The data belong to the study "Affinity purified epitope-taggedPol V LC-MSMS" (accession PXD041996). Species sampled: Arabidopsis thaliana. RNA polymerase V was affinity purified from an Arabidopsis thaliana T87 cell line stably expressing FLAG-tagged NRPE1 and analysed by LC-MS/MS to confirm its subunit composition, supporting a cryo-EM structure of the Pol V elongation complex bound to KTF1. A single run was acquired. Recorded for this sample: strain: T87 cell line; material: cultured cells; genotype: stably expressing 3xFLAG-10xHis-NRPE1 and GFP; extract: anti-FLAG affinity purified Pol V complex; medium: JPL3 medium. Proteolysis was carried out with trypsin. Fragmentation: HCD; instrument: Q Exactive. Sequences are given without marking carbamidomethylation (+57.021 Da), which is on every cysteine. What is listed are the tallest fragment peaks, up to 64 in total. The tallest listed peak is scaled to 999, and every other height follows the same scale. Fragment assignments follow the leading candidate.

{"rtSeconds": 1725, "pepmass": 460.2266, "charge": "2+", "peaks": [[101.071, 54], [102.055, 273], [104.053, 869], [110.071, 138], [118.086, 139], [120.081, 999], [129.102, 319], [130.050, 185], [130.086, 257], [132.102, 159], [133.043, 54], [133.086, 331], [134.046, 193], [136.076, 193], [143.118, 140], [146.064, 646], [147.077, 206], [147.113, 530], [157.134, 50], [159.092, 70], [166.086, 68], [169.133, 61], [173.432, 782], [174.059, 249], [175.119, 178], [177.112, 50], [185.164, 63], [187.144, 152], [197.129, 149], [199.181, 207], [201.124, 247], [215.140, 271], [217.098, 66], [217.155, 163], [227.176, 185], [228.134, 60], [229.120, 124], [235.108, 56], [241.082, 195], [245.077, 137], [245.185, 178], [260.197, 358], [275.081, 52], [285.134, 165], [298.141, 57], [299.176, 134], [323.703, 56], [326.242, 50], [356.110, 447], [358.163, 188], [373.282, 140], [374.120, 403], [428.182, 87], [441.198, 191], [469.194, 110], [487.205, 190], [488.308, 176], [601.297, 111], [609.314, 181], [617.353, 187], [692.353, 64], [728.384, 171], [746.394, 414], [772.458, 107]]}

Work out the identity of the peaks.
102.06 [imm. E] | 104.05 [imm. M] | 129.10 [y1-H2O] | 130.09 [y1-NH3] | 146.06 [a1] | 147.11 [y1] | 174.06 [b1] | 260.20 [y2] | 356.11 [int EED-H2O] | 358.16 [int EDL] | 373.28 [y3] | 374.12 [int EED] | 487.21 [int EEDL] | 488.31 [y4] | 617.35 [y5] | 728.38 [y6-H2O] | 746.39 [y6]

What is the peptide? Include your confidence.
1. (+42.01)-MEEDLIK, 0.99

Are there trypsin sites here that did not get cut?
There are none.

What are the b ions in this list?
b1.